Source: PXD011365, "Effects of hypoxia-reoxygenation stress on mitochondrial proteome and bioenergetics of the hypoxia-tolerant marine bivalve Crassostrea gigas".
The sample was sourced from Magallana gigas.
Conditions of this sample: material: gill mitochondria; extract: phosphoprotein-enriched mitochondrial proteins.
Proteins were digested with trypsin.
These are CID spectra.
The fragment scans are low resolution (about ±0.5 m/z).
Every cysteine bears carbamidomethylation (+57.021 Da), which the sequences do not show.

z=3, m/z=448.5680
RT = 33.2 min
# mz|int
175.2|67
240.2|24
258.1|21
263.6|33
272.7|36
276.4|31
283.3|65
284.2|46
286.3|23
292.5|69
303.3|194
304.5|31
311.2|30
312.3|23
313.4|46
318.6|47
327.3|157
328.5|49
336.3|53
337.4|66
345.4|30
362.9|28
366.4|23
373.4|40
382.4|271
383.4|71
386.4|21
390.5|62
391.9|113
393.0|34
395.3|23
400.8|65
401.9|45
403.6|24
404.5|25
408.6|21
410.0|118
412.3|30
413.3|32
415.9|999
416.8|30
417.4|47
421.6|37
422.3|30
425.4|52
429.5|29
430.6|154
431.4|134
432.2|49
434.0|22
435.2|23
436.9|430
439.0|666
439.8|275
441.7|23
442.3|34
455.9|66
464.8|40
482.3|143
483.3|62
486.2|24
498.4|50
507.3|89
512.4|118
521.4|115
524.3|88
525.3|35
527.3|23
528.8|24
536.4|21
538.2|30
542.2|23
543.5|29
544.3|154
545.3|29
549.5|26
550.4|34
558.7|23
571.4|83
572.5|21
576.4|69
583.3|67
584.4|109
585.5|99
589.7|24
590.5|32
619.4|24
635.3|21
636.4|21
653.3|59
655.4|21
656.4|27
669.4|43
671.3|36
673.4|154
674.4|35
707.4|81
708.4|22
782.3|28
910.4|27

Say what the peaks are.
[(175.2, "y1"), (303.3, "y2"), (415.9, "y3"), (544.3, "y4"), (673.4, "y5"), (258.1, "b2"), (542.2, "b5"), (671.3, "b6"), (521.4, "b9 2+"), (524.3, "b5-H2O"), (327.3, "b6-H2O 2+"), (391.9, "b7-H2O 2+"), (512.4, "b9-H2O 2+"), (416.8, "y3 M+1"), (525.3, "b5-H2O M+1"), (545.3, "y4 M+1"), (674.4, "y5 M+1")]

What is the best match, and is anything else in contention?
EKGNLEEQIQR (0.99)